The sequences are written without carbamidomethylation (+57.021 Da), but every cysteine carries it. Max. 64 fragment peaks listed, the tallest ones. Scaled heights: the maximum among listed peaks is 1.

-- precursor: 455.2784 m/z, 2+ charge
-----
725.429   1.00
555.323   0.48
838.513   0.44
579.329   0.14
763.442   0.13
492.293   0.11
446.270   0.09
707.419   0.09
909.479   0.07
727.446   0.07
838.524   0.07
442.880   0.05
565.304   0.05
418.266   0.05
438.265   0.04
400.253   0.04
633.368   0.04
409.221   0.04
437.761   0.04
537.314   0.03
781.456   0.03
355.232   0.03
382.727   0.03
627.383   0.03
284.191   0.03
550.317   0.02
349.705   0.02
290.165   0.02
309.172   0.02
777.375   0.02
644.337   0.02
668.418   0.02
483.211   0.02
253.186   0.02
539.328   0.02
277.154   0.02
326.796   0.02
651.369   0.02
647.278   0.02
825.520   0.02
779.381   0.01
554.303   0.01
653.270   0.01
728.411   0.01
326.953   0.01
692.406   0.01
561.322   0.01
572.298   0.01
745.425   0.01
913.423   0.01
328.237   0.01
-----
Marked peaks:
y3 +GK[hydroxyisobutyryl]K: 418.266
y4 +H: 555.323
y5 +L: 668.418
y6 +G: 725.429
y7 +L: 838.513
b4: 355.232
b5 +H: 492.293
b7 +GK[hydroxyisobutyryl]: 763.442
y3-H2O: 400.253
y4-H2O: 537.314
b7-H2O: 745.425
precursor-H2O²⁺: 446.270
HGK[hydroxyisobutyryl] internal: 409.221
Matches: {"ALGLHGK[hydroxyisobutyryl]K": "90%"}
Modified residues: hydroxyisobutyrylation on K7 | Share of listed intensity explained: 68% | Observed mass: 908.542 Da

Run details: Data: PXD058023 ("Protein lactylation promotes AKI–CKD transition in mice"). Material from Mus musculus was analysed. Conditions of this sample: material: kidney. Proteins were proteolysed with trypsin. MS used: timsTOF Pro. Fragments with a clear isotope pattern were recalculated as singly charged ions.